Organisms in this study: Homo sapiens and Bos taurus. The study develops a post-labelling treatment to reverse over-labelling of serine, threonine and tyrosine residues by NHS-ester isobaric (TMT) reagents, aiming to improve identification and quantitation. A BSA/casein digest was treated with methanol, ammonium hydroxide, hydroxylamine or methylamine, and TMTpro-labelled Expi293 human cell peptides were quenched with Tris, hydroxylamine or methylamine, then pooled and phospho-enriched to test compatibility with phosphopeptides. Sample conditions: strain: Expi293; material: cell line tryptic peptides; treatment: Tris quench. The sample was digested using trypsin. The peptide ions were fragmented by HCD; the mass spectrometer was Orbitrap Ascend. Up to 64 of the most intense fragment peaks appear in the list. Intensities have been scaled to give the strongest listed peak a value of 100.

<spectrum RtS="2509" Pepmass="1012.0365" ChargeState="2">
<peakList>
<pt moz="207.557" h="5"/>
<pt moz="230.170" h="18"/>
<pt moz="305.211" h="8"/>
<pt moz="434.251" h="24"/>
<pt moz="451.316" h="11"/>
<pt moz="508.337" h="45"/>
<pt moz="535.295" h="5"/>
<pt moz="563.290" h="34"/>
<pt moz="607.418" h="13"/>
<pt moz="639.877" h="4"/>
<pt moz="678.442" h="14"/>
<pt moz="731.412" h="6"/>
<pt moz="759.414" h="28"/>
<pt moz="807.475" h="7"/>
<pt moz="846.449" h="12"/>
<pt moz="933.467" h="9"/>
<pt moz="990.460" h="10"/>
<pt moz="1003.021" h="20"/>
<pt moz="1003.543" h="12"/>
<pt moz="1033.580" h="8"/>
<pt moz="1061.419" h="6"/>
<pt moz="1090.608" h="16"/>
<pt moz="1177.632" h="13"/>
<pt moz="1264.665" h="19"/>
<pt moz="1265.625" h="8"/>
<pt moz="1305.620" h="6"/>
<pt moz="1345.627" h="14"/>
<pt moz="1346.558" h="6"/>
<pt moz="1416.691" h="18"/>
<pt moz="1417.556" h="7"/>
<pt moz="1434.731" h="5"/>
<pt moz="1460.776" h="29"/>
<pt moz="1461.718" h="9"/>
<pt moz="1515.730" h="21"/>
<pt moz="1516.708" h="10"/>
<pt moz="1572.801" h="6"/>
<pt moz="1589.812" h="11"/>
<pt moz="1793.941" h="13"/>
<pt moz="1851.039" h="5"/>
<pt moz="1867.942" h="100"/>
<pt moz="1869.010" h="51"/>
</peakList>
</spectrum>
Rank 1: [TMTpro]-EEPVSSGPEEAVGK[TMTpro]
Match confidence: high, 99%
Next best: none close
Molecular formula: C75[13C]14H145N17[15N]4O31 | Matched intensity: 59% | Backbone bonds with an ion: 11 of 13 | Protein: Nucleolar protein 56 (NOP56, O00567) | Protein positions: 565-578 | Organism: Homo sapiens | Observed mass: 2022.058 Da
Marked peaks:
305.211,tag ion
434.251,b1
451.316,y1
508.337,y2
535.295,a2
563.290,b2
607.418,y3
678.442,y4
759.414,b4
807.475,y5
846.449,b5
933.467,b6
1003.021,precursor-H2O^2+
1003.543,precursor-NH3^2+
1033.580,y7
1090.608,y8
1177.632,y9
1264.665,y10
1345.627,b10
1416.691,b11
1460.776,y12
1515.730,b12
1572.801,b13
1589.812,y13